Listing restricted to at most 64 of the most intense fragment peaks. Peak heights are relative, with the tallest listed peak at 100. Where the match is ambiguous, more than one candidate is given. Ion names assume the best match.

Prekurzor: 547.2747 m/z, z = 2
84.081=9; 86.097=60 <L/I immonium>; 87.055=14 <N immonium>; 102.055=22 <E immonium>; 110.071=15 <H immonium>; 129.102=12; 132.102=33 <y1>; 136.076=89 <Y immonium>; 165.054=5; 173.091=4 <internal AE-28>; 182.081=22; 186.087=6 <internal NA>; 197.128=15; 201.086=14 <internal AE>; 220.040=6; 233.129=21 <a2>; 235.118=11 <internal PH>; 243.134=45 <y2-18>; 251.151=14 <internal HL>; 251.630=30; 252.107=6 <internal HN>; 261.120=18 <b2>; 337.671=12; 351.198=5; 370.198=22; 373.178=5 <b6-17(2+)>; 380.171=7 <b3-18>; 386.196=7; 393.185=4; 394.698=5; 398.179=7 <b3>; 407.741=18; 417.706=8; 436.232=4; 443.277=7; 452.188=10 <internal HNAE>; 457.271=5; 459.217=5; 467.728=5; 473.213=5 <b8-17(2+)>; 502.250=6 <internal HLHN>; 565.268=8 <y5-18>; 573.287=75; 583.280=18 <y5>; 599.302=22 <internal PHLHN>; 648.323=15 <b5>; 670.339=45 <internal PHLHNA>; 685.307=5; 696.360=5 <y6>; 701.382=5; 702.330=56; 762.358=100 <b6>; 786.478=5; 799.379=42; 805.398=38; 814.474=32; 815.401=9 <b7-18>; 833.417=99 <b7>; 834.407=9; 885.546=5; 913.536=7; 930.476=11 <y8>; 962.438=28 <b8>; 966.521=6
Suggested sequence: YPHLHNAEL, secure, 99%
PTMs: none | Mass error: -0.4 ppm | Cleavages seen: 8 of 8 | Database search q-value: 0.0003 | Measured neutral mass: 1092.535 Da

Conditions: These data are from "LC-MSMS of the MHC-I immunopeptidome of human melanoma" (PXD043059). This one is from Homo sapiens. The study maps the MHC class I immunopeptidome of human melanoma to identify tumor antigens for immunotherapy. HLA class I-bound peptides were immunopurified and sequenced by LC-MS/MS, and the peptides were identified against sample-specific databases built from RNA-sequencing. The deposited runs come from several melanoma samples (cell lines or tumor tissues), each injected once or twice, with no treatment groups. The sample: extract: MHC class I immunoprecipitated peptides. Undigested sample; no protease applied. Run on orbitrap.